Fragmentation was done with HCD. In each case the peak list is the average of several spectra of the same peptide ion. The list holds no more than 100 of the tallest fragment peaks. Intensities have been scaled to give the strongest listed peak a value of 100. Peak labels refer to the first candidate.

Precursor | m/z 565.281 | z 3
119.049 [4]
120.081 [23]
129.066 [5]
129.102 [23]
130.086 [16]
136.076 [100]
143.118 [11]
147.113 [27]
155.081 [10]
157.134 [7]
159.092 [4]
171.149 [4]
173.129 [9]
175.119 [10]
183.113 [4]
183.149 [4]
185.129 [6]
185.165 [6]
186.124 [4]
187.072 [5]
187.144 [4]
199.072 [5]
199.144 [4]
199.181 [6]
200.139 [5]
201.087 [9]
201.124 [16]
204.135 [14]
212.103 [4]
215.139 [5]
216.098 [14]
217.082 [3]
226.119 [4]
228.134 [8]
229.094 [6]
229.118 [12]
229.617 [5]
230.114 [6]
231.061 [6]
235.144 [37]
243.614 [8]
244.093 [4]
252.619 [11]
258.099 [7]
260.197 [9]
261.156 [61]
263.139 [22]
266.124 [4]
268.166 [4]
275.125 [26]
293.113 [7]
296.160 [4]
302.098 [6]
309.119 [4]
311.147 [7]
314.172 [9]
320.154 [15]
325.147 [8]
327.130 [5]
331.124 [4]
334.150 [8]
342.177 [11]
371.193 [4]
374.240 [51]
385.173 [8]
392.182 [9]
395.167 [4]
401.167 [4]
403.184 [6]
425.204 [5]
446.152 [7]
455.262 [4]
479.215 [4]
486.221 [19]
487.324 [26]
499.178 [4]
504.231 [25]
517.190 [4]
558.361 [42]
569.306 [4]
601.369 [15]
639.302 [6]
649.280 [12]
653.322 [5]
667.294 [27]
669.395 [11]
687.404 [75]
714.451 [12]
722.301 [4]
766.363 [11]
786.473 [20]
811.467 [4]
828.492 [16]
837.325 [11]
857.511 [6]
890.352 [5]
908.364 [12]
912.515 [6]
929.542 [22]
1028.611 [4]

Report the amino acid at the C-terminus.
Lysine, K.

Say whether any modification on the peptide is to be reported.
None.

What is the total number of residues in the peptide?
16 residues.

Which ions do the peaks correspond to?
147.113 is y1 +K, 204.135 is y2 +G, 261.156 is y3 +G, 374.240 is y4 +L, 487.324 is y5 +I, 558.361 is y6 +A, 687.404 is y7 +E, 786.473 is y8 +V, 857.511 is y9 +A, 263.139 is b2 +VY, 392.182 is b3 +E, 479.215 is b4 +S, 722.301 is b6 +QD, 837.325 is b7 +D, 908.364 is b8 +A, 129.102 is y1-18, 130.086 is y1-17, 186.124 is y2-18, 669.395 is y7-18, 890.352 is b8-18, 235.144 is a2, 157.134 is int(AI-28), 185.129 is int(AI), 187.072 is int(DA), 199.072 is int(ES-18), 201.087 is int(EA), 201.124 is int(VE-28), 216.098 is int(SQ), 217.082 is int(ES), 228.134 is int(LGG), 229.118 is int(VE), 231.061 is int(DD), 244.093 is int(QD), 293.113 is int(YE), 296.160 is int(EAI-18), 302.098 is int(DDA), 314.172 is int(EAI), 331.124 is int(SQD), 371.193 is int(AVEA), 401.167 is int(DDAV), 446.152 is int(SQDD), 136.076 is immonium Y

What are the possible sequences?
VYESQDDAVEAILGGK, 99%

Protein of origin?
Dihydroxy-acid dehydratase (ilvD, P05791), residues 454 to 469.

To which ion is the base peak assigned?
m/z 136.076 is assigned as immonium Y, that is, the immonium ion of tyrosine.